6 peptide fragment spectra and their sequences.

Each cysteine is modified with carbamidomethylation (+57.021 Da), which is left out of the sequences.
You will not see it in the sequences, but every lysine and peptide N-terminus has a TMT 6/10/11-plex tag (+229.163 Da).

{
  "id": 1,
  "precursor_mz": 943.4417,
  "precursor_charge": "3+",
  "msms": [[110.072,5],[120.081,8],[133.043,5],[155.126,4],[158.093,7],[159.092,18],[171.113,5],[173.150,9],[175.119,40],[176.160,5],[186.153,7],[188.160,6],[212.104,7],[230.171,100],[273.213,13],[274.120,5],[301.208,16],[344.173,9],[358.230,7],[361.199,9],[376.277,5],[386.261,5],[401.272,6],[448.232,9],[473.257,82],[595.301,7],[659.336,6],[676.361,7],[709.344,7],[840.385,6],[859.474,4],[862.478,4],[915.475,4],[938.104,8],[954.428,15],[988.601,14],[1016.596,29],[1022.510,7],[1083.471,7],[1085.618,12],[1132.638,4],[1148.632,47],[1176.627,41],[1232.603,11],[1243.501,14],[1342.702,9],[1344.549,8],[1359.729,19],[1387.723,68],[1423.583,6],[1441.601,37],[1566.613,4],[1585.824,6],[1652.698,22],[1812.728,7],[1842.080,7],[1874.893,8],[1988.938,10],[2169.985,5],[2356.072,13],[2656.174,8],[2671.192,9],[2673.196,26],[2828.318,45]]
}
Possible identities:
1. AGDWKCPNPTCENMNFSWR [99%]
Peak labels: 175.119: y(1), 361.199: y(2), 448.232: y(3), 595.301: y(4), 709.344: y(5), 840.385: y(6), 954.428: y(7), 1083.471: y(8), 1243.501: y(9), 1344.549: y(10), 1441.601: y(11), 1652.698: y(13), 1812.728: y(14), 2169.985: y(15), 2356.072: y(16), 301.208: b(1), 358.230: b(2), 473.257: b(3), 659.336: b(4), 1016.596: b(5), 1176.627: b(6), 1387.723: b(8), 1585.824: b(10), 1874.893: b(12), 1988.938: b(13), 158.093: y(1)-NH3, 344.173: y(2)-NH3, 1423.583: y(11)-H2O, 273.213: a(1), 988.601: a(5), 1148.632: a(6), 1359.729: a(8), 2828.318: parent, 212.104: internal PN, 274.120: internal SW, 120.081: immonium F, 133.043: immonium C(cam), 159.092: immonium W, 230.171: tag ion

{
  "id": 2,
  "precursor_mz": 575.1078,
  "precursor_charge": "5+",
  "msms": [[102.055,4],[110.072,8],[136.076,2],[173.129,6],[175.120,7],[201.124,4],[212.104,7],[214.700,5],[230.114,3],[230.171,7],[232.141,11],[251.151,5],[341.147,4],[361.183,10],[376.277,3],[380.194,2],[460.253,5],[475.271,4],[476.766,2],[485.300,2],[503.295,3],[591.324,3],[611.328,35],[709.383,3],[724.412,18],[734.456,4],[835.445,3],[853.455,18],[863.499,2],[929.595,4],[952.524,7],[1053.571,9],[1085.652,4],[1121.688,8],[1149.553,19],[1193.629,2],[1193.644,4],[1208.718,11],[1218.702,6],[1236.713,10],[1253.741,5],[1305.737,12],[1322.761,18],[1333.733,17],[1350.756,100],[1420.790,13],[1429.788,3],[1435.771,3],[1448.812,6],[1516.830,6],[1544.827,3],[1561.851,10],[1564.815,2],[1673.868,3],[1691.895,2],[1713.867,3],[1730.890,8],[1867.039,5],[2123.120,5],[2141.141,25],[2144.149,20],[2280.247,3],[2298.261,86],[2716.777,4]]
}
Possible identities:
1. RKGEGYSNPNEGATVEIHLEGR [99%]
Peak labels: 175.120: y(1), 232.141: y(2), 361.183: y(3), 611.328: y(5), 724.412: y(6), 853.455: y(7), 952.524: y(8), 476.766: y(8)(2+), 1053.571: y(9), 591.324: y(11)(2+), 929.595: b(4), 1236.713: b(7), 1350.756: b(8), 1561.851: b(10), 835.445: y(7)-H2O, 485.300: b(5)-NH3(2+), 1218.702: b(7)-H2O, 1333.733: b(8)-NH3, 1429.788: b(9)-H2O, 1544.827: b(10)-NH3, 1673.868: b(11)-NH3, 1730.890: b(12)-NH3, 1208.718: a(7), 1322.761: a(8), 173.129: internal TV-CO, 201.124: internal TV, 212.104: internal NP, 230.114: internal GAT, 251.151: internal IH, 341.147: internal PNE, 380.194: internal EIH, 102.055: immonium E, 110.072: immonium H, 136.076: immonium Y, 230.171: tag ion

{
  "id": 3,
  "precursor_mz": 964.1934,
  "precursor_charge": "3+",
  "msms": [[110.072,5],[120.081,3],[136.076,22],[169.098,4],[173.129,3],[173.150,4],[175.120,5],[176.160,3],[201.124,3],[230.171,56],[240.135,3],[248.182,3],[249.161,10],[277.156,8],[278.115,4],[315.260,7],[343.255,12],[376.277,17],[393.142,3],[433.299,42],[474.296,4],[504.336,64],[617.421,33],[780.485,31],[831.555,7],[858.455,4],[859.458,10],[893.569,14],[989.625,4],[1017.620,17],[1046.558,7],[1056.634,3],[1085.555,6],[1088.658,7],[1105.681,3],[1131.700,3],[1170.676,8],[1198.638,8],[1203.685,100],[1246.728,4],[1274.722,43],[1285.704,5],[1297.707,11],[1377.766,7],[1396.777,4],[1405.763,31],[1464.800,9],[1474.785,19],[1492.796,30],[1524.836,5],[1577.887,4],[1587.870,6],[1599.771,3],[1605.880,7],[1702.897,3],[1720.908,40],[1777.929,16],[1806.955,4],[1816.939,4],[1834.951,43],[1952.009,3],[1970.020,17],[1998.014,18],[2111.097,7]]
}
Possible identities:
1. IMKGEADAMSLDGGYLYIAGK [99%]
Peak labels: 376.277: y(1), 433.299: y(2), 504.336: y(3), 617.421: y(4), 780.485: y(5), 893.569: y(6), 1056.634: y(7), 1170.676: y(9), 1285.704: y(10), 343.255: b(1), 474.296: b(2), 831.555: b(3), 1017.620: b(5), 1088.658: b(6), 1203.685: b(7), 1274.722: b(8), 1405.763: b(9), 1492.796: b(10), 1605.880: b(11), 1720.908: b(12), 1777.929: b(13), 1834.951: b(14), 1998.014: b(15), 2111.097: b(16), 1474.785: b(10)-H2O, 1587.870: b(11)-H2O, 1702.897: b(12)-H2O, 1816.939: b(14)-H2O, 315.260: a(1), 989.625: a(5), 1246.728: a(8), 1377.766: a(9), 1464.800: a(10), 1577.887: a(11), 1806.955: a(14), 1970.020: a(15), 173.129: internal SL-CO, 201.124: internal SL, 249.161: internal YL-CO, 277.156: internal YL, 278.115: internal GGY, 393.142: internal DGGY, 136.076: immonium Y, 230.171: tag ion

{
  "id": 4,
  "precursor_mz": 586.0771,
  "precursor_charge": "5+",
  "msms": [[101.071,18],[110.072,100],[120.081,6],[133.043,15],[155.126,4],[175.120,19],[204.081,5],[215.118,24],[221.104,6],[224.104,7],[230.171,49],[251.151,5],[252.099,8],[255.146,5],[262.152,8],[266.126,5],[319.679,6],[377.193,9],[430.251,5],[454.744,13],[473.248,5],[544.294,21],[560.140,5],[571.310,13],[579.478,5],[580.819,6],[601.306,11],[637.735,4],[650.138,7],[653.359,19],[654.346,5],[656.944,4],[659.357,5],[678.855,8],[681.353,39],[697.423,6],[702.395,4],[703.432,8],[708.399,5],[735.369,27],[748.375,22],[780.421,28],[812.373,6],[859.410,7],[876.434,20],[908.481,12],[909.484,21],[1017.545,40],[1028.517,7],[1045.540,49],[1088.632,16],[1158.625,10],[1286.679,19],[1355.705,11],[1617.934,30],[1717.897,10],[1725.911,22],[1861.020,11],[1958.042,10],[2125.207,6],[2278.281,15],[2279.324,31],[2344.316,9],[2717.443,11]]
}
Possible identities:
1. AENHVQHLQSACASSHQFQQM[+15.9949]SR [99%]
Peak labels: 175.120: y(1), 262.152: y(2), 812.373: y(6), 430.251: b(2), 544.294: b(3), 681.353: b(4), 780.421: b(5), 908.481: b(6), 454.744: b(6)(2+), 1045.540: b(7), 1158.625: b(8), 1286.679: b(9), 473.248: y(4)-CH4SO, 601.306: y(5)-CH4SO, 748.375: y(6)-CH4SO, 876.434: y(7)-CH4SO, 1028.517: b(7)-NH3, 1355.705: b(10)-H2O, 678.855: b(10)-NH3(2+), 653.359: a(4), 1017.545: a(7), 101.071: immonium Q, 110.072: immonium H, 120.081: immonium F, 133.043: immonium C(cam), 230.171: tag ion

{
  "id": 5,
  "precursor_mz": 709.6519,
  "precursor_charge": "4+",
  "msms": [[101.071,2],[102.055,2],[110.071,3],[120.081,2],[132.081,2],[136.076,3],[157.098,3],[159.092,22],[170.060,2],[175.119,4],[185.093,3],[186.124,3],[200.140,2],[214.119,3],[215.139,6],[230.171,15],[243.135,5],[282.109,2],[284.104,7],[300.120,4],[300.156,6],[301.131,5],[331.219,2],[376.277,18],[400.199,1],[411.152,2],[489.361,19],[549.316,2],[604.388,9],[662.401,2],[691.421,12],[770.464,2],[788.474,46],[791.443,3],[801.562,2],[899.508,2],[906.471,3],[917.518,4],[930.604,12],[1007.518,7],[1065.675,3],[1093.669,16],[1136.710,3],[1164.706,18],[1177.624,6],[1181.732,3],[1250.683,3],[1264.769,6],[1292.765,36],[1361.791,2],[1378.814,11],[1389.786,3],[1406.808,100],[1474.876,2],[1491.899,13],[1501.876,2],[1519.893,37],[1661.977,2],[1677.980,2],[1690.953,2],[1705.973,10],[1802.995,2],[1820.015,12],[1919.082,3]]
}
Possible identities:
1. TIKEYAQNIWNVEPSDLK [99%]
Peak labels: 376.277: y(1), 489.361: y(2), 604.388: y(3), 691.421: y(4), 788.474: y(5), 917.518: y(6), 331.219: b(1), 801.562: b(3), 930.604: b(4), 1093.669: b(5), 1164.706: b(6), 1292.765: b(7), 1406.808: b(8), 1519.893: b(9), 1705.973: b(10), 1820.015: b(11), 1919.082: b(12), 770.464: y(5)-H2O, 899.508: y(6)-H2O, 1389.786: b(8)-NH3, 1501.876: b(9)-H2O, 1802.995: b(11)-NH3, 1065.675: a(5), 1136.710: a(6), 1264.769: a(7), 1378.814: a(8), 1491.899: a(9), 1677.980: a(10), 157.098: internal PS-CO, 185.093: internal PS, 186.124: internal NV-CO, 214.119: internal NV, 282.109: internal PSD-H2O, 300.120: internal PSD, 301.131: internal WN, 400.199: internal WNV, 101.071: immonium Q, 102.055: immonium E, 136.076: immonium Y, 159.092: immonium W, 230.171: tag ion

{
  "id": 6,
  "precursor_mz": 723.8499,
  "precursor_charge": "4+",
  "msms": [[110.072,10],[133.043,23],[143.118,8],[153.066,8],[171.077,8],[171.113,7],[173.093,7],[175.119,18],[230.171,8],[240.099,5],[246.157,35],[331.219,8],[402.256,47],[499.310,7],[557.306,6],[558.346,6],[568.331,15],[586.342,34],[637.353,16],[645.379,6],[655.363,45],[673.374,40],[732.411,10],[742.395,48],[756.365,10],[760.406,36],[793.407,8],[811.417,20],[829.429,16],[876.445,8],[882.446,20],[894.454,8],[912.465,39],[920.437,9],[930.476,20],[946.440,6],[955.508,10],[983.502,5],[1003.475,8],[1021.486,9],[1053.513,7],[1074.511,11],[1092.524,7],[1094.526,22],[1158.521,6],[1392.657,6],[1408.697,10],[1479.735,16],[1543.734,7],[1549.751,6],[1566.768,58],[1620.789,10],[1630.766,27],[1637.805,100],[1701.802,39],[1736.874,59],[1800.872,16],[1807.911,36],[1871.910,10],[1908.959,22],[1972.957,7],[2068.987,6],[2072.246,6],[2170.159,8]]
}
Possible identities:
1. TAPSSSCTAVASAASRPDSTHM[+15.9949]VEAR [99%]
Peak labels: 175.119: y(1), 246.157: y(2), 946.440: y(8), 1158.521: y(10), 1543.734: y(14), 1630.766: y(15), 1701.802: y(16), 1800.872: y(17), 1871.910: y(18), 1972.957: y(19), 331.219: b(1), 402.256: b(2), 499.310: b(3), 586.342: b(4), 673.374: b(5), 760.406: b(6), 920.437: b(7), 1021.486: b(8), 1092.524: b(9), 557.306: y(5)-CH4SO, 882.446: y(8)-CH4SO, 1094.526: y(10)-CH4SO, 1408.697: y(13)-CH4SO, 1479.735: y(14)-CH4SO, 1566.768: y(15)-CH4SO, 1637.805: y(16)-CH4SO, 1736.874: y(17)-CH4SO, 1807.911: y(18)-CH4SO, 1908.959: y(19)-CH4SO, 2068.987: y(20)-CH4SO, 568.331: b(4)-H2O, 655.363: b(5)-H2O, 742.395: b(6)-H2O, 1003.475: b(8)-H2O, 1074.511: b(9)-H2O, 558.346: a(4), 645.379: a(5), 732.411: a(6), 143.118: internal AV-CO, 171.113: internal AV, 173.093: internal TA, 110.072: immonium H, 133.043: immonium C(cam), 230.171: tag ion

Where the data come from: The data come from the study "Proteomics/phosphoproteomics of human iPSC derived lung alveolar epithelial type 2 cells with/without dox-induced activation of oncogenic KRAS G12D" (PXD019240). The material is from Homo sapiens. The proteins had been digested by trypsin. Tandem mass spectra were obtained on Q Exactive HF-X. Charge deconvolution was applied to those fragments whose charge was readable.